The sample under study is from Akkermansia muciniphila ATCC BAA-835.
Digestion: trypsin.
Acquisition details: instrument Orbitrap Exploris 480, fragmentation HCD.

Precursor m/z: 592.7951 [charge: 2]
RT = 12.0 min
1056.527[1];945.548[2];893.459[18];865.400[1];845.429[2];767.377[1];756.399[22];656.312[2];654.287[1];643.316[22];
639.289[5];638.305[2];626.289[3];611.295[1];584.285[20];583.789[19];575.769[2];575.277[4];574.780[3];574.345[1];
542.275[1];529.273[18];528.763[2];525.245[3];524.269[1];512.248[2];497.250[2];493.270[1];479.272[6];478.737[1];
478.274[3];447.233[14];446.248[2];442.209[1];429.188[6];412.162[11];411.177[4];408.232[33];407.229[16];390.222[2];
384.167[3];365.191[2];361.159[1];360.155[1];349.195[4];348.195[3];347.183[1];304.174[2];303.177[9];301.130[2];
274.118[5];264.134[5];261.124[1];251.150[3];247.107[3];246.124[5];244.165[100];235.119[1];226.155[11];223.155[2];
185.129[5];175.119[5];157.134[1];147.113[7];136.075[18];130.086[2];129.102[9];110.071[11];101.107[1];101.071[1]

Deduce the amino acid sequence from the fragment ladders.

Precursor m/z 592.7951, charge 2+, neutral mass 1183.576 Da.

The y ions, taken from the C-terminus, build up from water plus a proton (19.018):
y1 175.119: +156.101 = R
y2 303.177: +128.058 = Q
y4 529.273: +226.096 = a gap consistent with E + P
y5 643.316: +114.043 = N
y6 756.399: +113.083 = L/I
y7 893.459: +137.060 = H
y8 1056.527: +163.068 = Y
Going from the last y ion to the whole peptide (MH+): 128.06 = Q

b ions: N-terminus first, starting mass one proton (1.007):
b(n) 429.188: +428.181 = an open gap
b(n) 542.275: +113.087 = L/I
b(n) 656.312: +114.037 = N

These steps get as far as QYHLN<gap 226.096>QR, leaving the gaps open. L = Leu or Ile.

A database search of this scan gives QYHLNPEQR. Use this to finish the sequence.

Gap 226.096 -> PE (226.095)
The whole peptide comes to 1183.573 Da, against 1183.576 measured.

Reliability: near certain, 99%
Fragment ions: 175.119: y1; 303.177: y2; 529.273: y4; 643.316: y5; 756.399: y6; 893.459: y7; 447.233: y7++; 1056.527: y8; 528.763: y8++; 429.188: b3; 542.275: b4; 656.312: b5; 512.248: y4-NH3; 626.289: y5-NH3; 274.118: b2-H2O; 411.177: b3-H2O; 412.162: b3-NH3; 525.245: b4-NH3; 638.305: b5-H2O; 639.289: b5-NH3; 101.071: a1; 264.134: a2; 583.789: parent-H2O++; 584.285: parent-NH3++; 223.155: int(HL-CO); 251.150: int(HL); 301.130: int(YH); 365.191: int(HLN); 110.071: immonium H; 136.075: immonium Y